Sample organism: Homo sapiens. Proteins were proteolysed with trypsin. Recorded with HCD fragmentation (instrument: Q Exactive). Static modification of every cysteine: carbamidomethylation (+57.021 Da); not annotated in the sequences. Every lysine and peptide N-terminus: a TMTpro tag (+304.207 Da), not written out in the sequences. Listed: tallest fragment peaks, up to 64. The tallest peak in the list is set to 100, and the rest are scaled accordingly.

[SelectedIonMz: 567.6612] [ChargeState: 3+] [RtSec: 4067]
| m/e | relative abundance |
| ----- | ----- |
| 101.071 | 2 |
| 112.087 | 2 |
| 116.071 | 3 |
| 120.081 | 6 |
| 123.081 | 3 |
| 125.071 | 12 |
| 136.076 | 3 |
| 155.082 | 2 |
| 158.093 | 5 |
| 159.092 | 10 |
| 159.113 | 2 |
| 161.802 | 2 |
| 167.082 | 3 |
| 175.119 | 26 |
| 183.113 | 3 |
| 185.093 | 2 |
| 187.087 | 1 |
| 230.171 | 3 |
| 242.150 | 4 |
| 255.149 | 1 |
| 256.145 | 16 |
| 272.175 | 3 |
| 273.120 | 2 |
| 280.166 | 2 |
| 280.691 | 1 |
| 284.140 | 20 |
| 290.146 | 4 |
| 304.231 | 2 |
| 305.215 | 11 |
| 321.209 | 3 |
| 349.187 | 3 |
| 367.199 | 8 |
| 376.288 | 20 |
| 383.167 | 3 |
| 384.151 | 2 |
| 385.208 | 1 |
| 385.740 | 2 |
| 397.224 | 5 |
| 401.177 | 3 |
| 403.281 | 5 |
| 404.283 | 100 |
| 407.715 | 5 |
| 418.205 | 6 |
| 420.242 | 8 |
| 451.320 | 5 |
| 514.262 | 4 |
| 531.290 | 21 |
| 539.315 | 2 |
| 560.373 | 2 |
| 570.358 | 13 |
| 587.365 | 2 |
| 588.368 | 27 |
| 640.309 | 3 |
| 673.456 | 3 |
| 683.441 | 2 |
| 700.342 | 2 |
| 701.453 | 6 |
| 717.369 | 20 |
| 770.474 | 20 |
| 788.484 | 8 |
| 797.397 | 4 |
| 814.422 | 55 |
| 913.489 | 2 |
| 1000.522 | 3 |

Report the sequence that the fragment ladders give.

From precursor m/z 567.6612 and charge 3+, the neutral mass comes to 1699.962 Da.

y series from the C-terminal end, starting value H2O + H+ (19.018):
y1 175.119: +156.101 = R
y2 290.146: +115.027 = D
y3 418.205: +128.059 = Q
y4 531.290: +113.085 = L/I
y5 717.369: +186.079 = W
y6 814.422: +97.053 = P
y7 913.489: +99.067 = V
y8 1000.522: +87.033 = S
Remaining mass between the last y ion and MH+: 700.45 = an unread stretch

b series, read from the N-terminus, starting from a proton (1.007):
b1 404.283: +403.276 = V with the terminal +304.21
b3 588.368: +184.085 = a gap that could be P + S
b4 701.453: +113.085 = L/I
b5 788.484: +87.031 = S

So far the sequence reads V<184.085>LSVPWLQDR, with masses in place of the unread parts. Read L as L or I.

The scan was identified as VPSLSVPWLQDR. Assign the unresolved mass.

Gap 184.085 -> PS (184.085)
Its calculated mass is 1699.958 Da, and the precursor gives 1699.962.

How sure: confident, 99%
Fragment assignments:
b1: 404.283
y6: 814.422
b3: 588.368
y1: 175.119
y4: 531.290
a1: 376.288
b5-H2O: 770.474
y5: 717.369
internal PW: 284.140
internal PW-CO: 256.145
b3-H2O: 570.358
tag ion: 305.215
immonium W: 159.092
b5: 788.484
y3: 418.205
b4: 701.453
y6++: 407.715
internal PWL: 397.224
y1-NH3: 158.093
y2: 290.146
y4-NH3: 514.262
y6-NH3: 797.397
internal LQ: 242.150
y3-NH3: 401.177
internal PS-H2O: 167.082
y8: 1000.522
internal PWLQD: 640.309
a4: 673.456
internal PS: 185.093
y2-NH3: 273.120
immonium R-NH3: 112.087
y5-NH3: 700.342
immonium Q: 101.071
a3: 560.373
b4-H2O: 683.441
y7: 913.489
internal PSLS: 385.208